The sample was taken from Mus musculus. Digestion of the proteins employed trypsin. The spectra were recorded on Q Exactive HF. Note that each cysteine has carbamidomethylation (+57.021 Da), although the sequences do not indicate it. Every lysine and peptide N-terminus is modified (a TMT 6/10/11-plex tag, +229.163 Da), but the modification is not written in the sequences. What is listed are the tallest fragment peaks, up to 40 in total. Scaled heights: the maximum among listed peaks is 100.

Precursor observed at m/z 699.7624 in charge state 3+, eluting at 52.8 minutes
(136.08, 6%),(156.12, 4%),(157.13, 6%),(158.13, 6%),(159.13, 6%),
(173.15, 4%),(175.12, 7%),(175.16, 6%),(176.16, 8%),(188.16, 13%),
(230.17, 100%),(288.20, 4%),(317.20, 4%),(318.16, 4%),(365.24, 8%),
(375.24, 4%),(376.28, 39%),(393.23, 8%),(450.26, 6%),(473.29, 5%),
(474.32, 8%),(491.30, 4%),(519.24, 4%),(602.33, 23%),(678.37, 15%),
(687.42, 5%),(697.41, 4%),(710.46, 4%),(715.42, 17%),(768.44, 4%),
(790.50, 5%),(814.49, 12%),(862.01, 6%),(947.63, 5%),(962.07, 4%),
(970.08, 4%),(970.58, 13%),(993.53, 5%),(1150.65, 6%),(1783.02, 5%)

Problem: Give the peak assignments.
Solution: 230.17 cleaved tag, 376.28 y1, 678.37 b4, 474.32 y4²⁺, 365.24 a1, 393.23 b1, 1150.65 b6, 136.08 immonium Y, 450.26 b2, 473.29 y2-H2O, 947.63 y4, 710.46 y6²⁺, 491.30 y2

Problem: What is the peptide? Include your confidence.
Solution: YGIDKDKVDK (confidence 99%)